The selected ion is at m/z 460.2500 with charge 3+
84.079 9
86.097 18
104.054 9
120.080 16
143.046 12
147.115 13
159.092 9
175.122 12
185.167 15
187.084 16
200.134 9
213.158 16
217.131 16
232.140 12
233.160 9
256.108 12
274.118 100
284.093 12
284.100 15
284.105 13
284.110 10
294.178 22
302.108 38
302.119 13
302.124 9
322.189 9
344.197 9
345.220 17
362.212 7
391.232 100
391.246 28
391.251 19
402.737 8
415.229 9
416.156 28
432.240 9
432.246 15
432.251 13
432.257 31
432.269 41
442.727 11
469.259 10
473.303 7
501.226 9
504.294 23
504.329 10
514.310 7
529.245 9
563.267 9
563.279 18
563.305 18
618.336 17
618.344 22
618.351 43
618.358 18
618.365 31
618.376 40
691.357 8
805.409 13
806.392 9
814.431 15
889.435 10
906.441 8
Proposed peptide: LVIFTNQMSIGR
Confidence: highly likely, 90%
Competing matches: none
Intensity explained: 19% | Backbone bonds with an ion: 9 of 11 | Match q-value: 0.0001 | Organism: Homo sapiens | Order not fixed by the main ion series: L1-V2, I3-F4
Annotation:
175.122,y(1)
232.140,y(2)
345.220,y(3)
432.257,y(4)
563.305,y(5)
691.357,y(6)
805.409,y(7)
906.441,y(8)
213.158,b(2)
473.303,b(4)
415.229,y(4)-NH3
889.435,y(8)-NH3
185.167,a(2)
86.097,imm. L/I
104.054,imm. M
120.080,imm. F

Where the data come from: Source organism: Homo sapiens. Sample details: material: induced pluripotent stem cells; strain: 32R1-P32. Protease used: trypsin. Instrument for these spectra: TripleTOF 5600.